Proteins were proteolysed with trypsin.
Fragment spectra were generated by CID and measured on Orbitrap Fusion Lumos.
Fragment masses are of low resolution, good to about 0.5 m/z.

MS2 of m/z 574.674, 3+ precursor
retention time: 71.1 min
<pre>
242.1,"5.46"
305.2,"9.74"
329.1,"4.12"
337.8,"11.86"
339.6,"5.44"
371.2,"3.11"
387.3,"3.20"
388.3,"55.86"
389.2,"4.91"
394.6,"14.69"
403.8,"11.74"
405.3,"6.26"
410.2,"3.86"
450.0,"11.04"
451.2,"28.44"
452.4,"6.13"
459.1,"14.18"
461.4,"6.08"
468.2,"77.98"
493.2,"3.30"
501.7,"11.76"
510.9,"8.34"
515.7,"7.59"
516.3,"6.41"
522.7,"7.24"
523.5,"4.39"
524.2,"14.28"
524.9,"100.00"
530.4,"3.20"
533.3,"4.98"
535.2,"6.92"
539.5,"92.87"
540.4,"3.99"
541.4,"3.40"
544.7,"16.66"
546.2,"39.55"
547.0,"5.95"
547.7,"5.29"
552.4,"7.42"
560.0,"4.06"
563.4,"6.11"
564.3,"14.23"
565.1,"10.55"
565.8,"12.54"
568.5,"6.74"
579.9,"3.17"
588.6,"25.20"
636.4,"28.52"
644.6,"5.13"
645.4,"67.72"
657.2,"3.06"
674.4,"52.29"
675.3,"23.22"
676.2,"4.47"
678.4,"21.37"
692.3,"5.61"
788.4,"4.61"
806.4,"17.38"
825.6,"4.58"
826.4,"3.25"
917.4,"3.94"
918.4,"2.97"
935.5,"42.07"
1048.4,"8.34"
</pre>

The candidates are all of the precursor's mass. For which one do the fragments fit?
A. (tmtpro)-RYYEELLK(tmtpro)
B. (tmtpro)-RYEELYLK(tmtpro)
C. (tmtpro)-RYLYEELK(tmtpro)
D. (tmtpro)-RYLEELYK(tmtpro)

A

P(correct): 0.95
Interpreted peaks: b3^2 or y4-18^2 (394.6); y4^2 (403.8); y1 (451.2); y1+i (452.4); b4^2 or y5-18^2 (459.1); b1 (461.4); y5^2 (468.2); b5^2 (523.5); y2-18 (546.2); y2 (564.3); b6^2 (579.9); b7^2 (636.4); y4 (806.4); y5 (935.5)